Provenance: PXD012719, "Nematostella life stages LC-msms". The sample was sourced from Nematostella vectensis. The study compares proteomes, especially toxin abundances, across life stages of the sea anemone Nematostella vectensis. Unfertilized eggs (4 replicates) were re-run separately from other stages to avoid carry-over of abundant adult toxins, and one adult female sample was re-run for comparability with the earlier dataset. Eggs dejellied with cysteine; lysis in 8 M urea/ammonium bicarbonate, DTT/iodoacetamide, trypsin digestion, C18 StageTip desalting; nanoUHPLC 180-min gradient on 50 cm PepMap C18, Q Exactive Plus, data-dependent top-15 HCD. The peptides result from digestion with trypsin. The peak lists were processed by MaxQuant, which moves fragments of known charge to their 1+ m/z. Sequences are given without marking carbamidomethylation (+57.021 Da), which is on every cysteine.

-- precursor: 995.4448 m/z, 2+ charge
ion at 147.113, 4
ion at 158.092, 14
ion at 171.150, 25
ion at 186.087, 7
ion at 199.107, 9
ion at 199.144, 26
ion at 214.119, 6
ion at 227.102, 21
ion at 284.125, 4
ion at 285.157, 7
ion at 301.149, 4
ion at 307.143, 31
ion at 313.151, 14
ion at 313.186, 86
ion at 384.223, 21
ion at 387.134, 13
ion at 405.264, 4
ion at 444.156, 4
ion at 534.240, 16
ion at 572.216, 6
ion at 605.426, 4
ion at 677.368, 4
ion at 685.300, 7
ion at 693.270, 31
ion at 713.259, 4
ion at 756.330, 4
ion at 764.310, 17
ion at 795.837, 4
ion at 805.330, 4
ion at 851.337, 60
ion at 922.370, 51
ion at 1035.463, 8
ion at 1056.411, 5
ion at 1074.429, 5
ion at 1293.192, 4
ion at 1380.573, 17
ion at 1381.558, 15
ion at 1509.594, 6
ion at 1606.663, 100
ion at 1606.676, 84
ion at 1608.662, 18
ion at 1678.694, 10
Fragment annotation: y1 at 147.11; y2 at 307.14; y5 at 693.27; y6 at 764.31; y7 at 851.34; y8 at 922.37; y9 at 1035.46; y12 at 1380.57; y13 at 1509.59; y14 at 1606.66; b2 at 199.14; b3 at 313.19; b4 at 384.22; a2 at 171.15; int NA-CO at 158.09; int NA at 186.09; int PE-CO at 199.11; int VN at 214.12; int PE at 227.10; int PEG at 284.13; int VNA at 285.16; int CPE at 387.13; int PEGC at 444.16; int PEGCQ at 572.22; int PEGCQL at 685.30
Ranked matches:
1. VVNAPEGCQLASACPECK: very strong
Calculated mass: 1988.8754 Da
Share of listed intensity explained: 74%
Bonds covered: 12 of 17
Stretches of unproven order: G7-Q9, C14-E16